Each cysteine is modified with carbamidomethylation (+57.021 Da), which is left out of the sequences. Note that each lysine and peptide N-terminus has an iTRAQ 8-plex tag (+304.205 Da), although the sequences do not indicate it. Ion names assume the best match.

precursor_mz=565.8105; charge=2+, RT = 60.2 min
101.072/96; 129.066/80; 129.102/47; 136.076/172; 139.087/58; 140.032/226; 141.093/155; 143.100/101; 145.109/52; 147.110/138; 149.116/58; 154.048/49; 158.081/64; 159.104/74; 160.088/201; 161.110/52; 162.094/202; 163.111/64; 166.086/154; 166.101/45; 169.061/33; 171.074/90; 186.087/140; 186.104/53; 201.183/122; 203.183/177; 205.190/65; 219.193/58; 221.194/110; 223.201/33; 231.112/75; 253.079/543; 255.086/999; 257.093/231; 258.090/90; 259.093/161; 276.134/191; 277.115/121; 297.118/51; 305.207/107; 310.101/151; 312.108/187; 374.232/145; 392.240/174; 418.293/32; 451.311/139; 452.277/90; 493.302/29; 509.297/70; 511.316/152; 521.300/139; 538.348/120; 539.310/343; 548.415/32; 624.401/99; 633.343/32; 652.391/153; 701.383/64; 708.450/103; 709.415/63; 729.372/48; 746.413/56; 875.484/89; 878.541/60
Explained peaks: y(1) +F (166.086) | b(1) +S (392.240) | b(2) +F (539.310) | b(3) +I (652.391) | b(4) +G (709.415) | y(2)-18 (276.134) | y(2)-17 (277.115) | b(2)-18 (521.300) | a(2) (511.316) | a(3) (624.401) | imm Q (101.072)
Candidates, best first: {"SFIGQQF": "probable, 95%"}
Precursor error: -0.9 ppm; Matched intensity: 21%; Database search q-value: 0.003; Organism: Homo sapiens; Measured neutral mass: 1129.606 Da; Cleavage: one end was not made by the enzyme; Residues the ladder does not order: none

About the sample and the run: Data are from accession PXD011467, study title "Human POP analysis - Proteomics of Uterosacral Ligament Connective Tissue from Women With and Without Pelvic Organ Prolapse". Taxon: Homo sapiens. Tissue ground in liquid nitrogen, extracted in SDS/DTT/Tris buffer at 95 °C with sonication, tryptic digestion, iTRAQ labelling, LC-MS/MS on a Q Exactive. Experimental condition: material: uterosacral ligament connective tissue. The peptides come from proteins digested with trypsin. The peptides were measured on Q Exactive.